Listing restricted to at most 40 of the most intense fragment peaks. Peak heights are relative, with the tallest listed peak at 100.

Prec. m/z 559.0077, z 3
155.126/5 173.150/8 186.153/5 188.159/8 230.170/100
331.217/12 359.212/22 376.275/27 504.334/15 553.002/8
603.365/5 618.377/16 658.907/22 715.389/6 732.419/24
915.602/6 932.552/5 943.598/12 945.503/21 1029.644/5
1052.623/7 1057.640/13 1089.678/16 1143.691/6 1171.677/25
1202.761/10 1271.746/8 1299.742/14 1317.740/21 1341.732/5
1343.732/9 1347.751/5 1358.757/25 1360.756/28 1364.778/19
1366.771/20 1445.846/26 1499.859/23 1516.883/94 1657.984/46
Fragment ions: 376.28 -> y1, 504.33 -> y2, 618.38 -> y3, 732.42 -> y4, 1089.68 -> y5, 1202.76 -> y6, 658.91 -> y7^2+, 359.21 -> b1, 943.60 -> b4, 1057.64 -> b5, 1171.68 -> b6, 1299.74 -> b7, 715.39 -> y4-NH3, 331.22 -> a1, 915.60 -> a4, 1029.64 -> a5, 1143.69 -> a6, 1271.75 -> a7, 553.00 -> precursor-H2O^3+, 230.17 -> intact tag
Assignment: [TMT6plex]-ENIK[TMT6plex]NNQK[TMT6plex]
Certainty: 0.99
Theoretical neutral mass: 1674.0033 Da
Precursor error: -1.2 ppm
Bond coverage: 7 of 7
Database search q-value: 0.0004
Precursor neutral mass: 1674.001 Da

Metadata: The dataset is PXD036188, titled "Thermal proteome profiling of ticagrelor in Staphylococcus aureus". The origin of the sample is Staphylococcus aureus. The sample: tmt mix: ticagrelor doses and temperatures (2D thermal proteome profiling). Enzymatic digestion was performed using trypsin. The spectra were recorded on Q Exactive.